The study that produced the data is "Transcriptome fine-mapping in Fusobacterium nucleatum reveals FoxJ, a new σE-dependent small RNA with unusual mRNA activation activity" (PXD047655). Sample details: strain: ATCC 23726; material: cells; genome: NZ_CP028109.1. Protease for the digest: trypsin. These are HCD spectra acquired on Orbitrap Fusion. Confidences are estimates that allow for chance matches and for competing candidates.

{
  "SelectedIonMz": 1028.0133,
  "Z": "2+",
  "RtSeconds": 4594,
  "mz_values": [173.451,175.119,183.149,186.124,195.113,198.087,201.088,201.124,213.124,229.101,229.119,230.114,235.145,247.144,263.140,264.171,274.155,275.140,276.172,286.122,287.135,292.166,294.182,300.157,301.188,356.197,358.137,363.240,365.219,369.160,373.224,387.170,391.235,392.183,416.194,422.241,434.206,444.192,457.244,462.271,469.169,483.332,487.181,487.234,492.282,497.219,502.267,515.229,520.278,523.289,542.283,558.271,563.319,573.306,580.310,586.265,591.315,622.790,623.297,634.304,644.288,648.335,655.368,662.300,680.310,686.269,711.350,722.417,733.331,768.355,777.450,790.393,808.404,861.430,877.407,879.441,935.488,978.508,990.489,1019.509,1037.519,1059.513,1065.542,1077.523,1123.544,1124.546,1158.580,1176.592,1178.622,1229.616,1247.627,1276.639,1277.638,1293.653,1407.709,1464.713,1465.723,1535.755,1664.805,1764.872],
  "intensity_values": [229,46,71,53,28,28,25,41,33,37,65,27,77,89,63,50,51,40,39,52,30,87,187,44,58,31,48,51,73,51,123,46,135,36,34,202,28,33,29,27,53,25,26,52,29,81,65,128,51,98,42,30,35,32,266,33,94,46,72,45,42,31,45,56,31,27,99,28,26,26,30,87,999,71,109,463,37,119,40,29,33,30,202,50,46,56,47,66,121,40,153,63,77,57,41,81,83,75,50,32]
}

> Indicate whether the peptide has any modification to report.
No reportable modification.

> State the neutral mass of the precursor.
2054.012 Da. Working: subtract the proton mass 1.00728 from the m/z, then multiply by 2.

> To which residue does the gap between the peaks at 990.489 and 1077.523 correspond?
The spacing of 87.034 matches serine (S), whose residue mass is 87.032.

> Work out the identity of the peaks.
294.182 → y(2)
365.219 → y(3)
422.241 → y(4)
523.289 → y(5)
580.310 → y(6)
711.350 → y(7)
808.404 → y(8)
879.441 → y(9)
978.508 → y(10)
1065.542 → y(11)
1178.622 → y(12)
1293.653 → y(13)
1464.713 → y(15)
1535.755 → y(16)
1664.805 → y(17)
292.166 → b(2)
391.235 → b(3)
520.278 → b(4)
591.315 → b(5)
648.335 → b(6)
877.407 → b(8)
990.489 → b(9)
1077.523 → b(10)
1176.592 → b(11)
1247.627 → b(12)
276.172 → y(2)-18
790.393 → y(8)-18
861.430 → y(9)-18
274.155 → b(2)-18
275.140 → b(2)-17
373.224 → b(3)-18
502.267 → b(4)-18
573.306 → b(5)-18
1059.513 → b(10)-18
1158.580 → b(11)-18
1229.616 → b(12)-18
264.171 → a(2)
363.240 → a(3)
492.282 → a(4)
563.319 → a(5)
1019.509 → precursor-17^2+
201.088 → EA internal
201.124 → LS internal
229.101 → PM internal
229.119 → VE internal
230.114 → TGA internal
235.145 → YV-28 internal
263.140 → YV internal
286.122 → PMG internal
287.135 → GTGA internal
300.157 → VEA internal
358.137 → AGND internal
387.170 → PMGT internal
392.183 → YVE internal
444.192 → PMGTG internal
515.229 → PMGTGA internal
1465.723 → y(15) isotope

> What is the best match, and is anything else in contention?
KYVEAGNDLSVAPMGTGAFK
Estimated confidence: very strong, 99%

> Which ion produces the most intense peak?
m/z 808.404 is labelled y(8), which refers to the last 8 residues (PMGTGAFK), charge 1+.

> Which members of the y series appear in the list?
y2, y3, y4, y5, y6, y7, y8, y9, y10, y11, y12, y13, y15, y16 and y17.

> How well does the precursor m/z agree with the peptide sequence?
Error in ppm: -1.1 (calculated m/z 1028.0144).

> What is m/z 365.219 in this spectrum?
For m/z 365.219, the assignment is y(3): the last 3 residues (AFK), charge 1+.